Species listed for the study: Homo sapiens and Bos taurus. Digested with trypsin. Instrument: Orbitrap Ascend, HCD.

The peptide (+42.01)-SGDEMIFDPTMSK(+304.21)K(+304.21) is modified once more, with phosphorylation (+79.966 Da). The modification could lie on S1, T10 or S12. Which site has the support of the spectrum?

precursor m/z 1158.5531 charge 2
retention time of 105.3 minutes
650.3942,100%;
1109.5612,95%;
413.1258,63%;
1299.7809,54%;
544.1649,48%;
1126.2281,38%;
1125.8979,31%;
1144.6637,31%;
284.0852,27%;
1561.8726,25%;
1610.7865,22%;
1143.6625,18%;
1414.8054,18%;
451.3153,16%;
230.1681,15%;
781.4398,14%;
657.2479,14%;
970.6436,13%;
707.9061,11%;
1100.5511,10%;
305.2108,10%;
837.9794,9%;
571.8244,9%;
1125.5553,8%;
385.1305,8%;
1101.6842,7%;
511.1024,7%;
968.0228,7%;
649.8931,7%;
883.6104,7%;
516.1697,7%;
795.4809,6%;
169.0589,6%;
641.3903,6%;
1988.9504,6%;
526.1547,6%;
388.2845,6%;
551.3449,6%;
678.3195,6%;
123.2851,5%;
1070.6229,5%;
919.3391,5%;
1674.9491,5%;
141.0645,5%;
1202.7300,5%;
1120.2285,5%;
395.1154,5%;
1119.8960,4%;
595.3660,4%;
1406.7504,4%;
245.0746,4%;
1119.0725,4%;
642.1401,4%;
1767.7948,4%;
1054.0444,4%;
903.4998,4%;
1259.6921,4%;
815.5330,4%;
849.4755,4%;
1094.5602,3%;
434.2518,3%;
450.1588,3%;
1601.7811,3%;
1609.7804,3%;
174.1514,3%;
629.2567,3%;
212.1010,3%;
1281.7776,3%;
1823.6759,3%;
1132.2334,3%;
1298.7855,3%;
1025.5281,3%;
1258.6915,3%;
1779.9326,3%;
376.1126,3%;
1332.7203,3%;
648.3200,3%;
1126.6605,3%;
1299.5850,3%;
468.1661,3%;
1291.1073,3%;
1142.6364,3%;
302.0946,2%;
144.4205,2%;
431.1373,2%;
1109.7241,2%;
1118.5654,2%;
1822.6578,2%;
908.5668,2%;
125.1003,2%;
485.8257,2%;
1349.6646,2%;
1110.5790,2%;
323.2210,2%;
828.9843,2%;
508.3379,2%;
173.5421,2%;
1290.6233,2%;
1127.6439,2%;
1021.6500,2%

y6 at 1299.7809, y7 at 1414.8054 and y8 at 1561.8726 can be explained by S1 but not by T10. There is a fit between y6 at 1299.7809, y7 at 1414.8054 and y8 at 1561.8726 and S1, and none between y6 at 1299.7809, y7 at 1414.8054 and y8 at 1561.8726 and S12. Site = S1; peptide = (+42.01)-S(+79.97)GDEMIFDPTMSK(+304.21)K(+304.21).

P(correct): 99%
Annotation:
ion	m/z
y1	451.3153
y2	883.6104
y3	970.6436
y4	1101.6842
y5	1202.7300
y6	1299.7809
y7	1414.8054
y7++	707.9061
y8	1561.8726
y8++	781.4398
y9	1674.9491
y9++	837.9794
y10++	903.4998
y11++	968.0228
y12++	1025.5281
y13++	1054.0444
b4	511.1024
b5	642.1401
y6-H2O	1281.7776
b2-H3PO4	169.0589
b3-H3PO4	284.0852
b4-H3PO4	413.1258
b5-H3PO4	544.1649
b6-H3PO4	657.2479
b8-H3PO4	919.3391
b13-H3PO4	1767.7948
parent-H3PO4++	1109.5612
internal DE	245.0746
internal GDE	302.0946
internal DEM	376.1126
internal PTMSK(+304.21)	849.4755
whole tag	305.2108